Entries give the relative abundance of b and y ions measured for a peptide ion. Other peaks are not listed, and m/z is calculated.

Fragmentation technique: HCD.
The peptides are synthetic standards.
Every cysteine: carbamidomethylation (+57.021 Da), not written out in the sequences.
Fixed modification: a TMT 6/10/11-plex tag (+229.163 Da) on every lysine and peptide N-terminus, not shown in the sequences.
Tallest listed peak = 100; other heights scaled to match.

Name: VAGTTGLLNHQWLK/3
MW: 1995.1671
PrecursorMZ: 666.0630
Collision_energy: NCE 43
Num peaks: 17
329.239 28 b1
376.276 100 y1
400.276 16 b2
457.297 10 b3
470.782 3 y5++
489.360 55 y2
558.345 13 b4
597.346 12 b10++
659.393 12 b5
661.375 2 b11++
675.439 41 y3
716.414 54 b6
803.498 14 y4
829.498 34 b7
940.557 2 y5
1054.599 2 y6
1056.625 15 b9

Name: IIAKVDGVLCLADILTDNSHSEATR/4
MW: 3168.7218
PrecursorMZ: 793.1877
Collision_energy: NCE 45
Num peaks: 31
175.119 20 y1
276.167 4 y2
343.254 28 b1
347.204 16 y3
350.672 5 y6++
442.820 18 b4++
451.210 2 y8++
456.338 12 b2
476.246 8 y4
492.355 10 b5++
527.375 9 b3
549.868 90 b6++
563.278 25 y5
578.379 91 b7++
627.913 100 b8++
684.455 55 b9++
700.337 13 y6
764.470 30 b10++
787.369 9 y7
821.012 8 b11++
901.412 28 y8
914.044 26 b13++
1016.439 14 y9
1098.729 7 b6
1117.487 27 y10
1155.750 6 b7
1230.571 14 y11
1254.819 4 b8
1343.655 3 y12
1367.903 2 b9
1458.682 2 y13

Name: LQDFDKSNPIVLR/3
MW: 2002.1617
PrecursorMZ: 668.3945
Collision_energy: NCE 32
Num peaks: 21
175.119 57 y1
288.203 5 y2
343.254 24 b1
471.313 10 b2
578.374 100 y8++
586.340 62 b3
597.408 19 y5
603.350 14 b6++
635.888 5 y9++
646.866 14 b7++
703.888 67 b8++
709.422 67 y10++
711.451 5 y6
752.414 10 b9++
766.935 14 y11++
798.483 10 y7
808.956 33 b10++
830.965 24 y12++
848.435 48 b5
858.490 33 b11++
915.032 29 b12++

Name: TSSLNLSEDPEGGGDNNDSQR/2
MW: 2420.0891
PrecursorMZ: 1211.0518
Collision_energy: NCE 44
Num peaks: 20
175.119 50 y1
303.178 10 y2
331.218 39 b1
390.210 100 y3
418.250 43 b2
505.282 75 b3
618.366 36 b4
619.279 7 y5
732.409 71 b5
733.322 50 y6
845.493 13 b6
848.349 3 y7
905.371 3 y8
932.525 8 b7
962.392 5 y9
1019.414 22 y10
1061.568 4 b8
1148.456 2 y11
1176.595 10 b9
1245.509 60 y12

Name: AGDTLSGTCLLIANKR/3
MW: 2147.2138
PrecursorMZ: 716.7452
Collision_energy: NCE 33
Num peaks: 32
175.119 28 y1
266.692 3 y2++
301.207 15 b1
359.232 6 y4++
415.774 3 y5++
472.316 5 y6++
473.256 61 b3
528.858 6 y7++
574.303 21 b4
608.873 5 y8++
646.420 10 y3
659.397 5 y9++
687.387 24 b5
687.908 17 y10++
731.424 23 y11++
774.419 13 b6
787.966 11 y12++
830.541 35 y5
831.441 6 b7
838.490 100 y13++
896.003 13 y14++
924.514 30 y15++
932.489 21 b8
943.625 21 y6
987.558 35 b15++
1056.709 4 y7
1092.519 16 b9
1205.603 18 b10
1216.740 10 y8
1318.687 10 b11
1374.809 10 y10
1461.841 6 y11

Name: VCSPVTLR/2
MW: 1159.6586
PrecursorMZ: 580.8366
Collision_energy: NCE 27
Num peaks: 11
175.119 100 y1
288.203 6 y2
329.239 61 b1
489.269 14 b2
576.301 27 b3
585.372 14 y5
672.404 7 y6
772.422 35 b5
832.435 52 y7
873.470 33 b6
986.554 37 b7

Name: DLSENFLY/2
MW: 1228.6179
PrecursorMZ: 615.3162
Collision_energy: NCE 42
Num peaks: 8
182.081 8 y1
295.165 3 y2
345.197 15 b1
458.281 16 b2
545.313 23 b3
674.356 52 b4
788.399 100 b5
935.467 11 b6

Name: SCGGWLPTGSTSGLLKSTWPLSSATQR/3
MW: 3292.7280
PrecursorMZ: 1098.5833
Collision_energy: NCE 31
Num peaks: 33
175.119 26 y1
303.178 6 y2
317.202 11 b1
404.225 4 y3
475.262 6 y4
477.233 11 b2
534.254 6 b3
562.294 7 y5
591.276 11 b4
649.326 9 y6
777.355 40 b5
795.944 20 y12++
852.486 17 y13++
859.463 61 y8
890.439 100 b6
937.539 12 y15++
981.055 7 y16++
1031.064 49 b16++
1031.578 59 y17++
1045.542 35 y9
1074.580 23 b17++
1075.094 20 y18++
1103.605 13 y19++
1125.104 22 b18++
1146.590 17 y10
1202.655 90 y21++
1218.143 34 b19++
1233.622 39 y11
1259.197 22 y22++
1352.237 6 y23++
1410.244 10 b23++
1489.274 7 y26++
1590.880 12 y12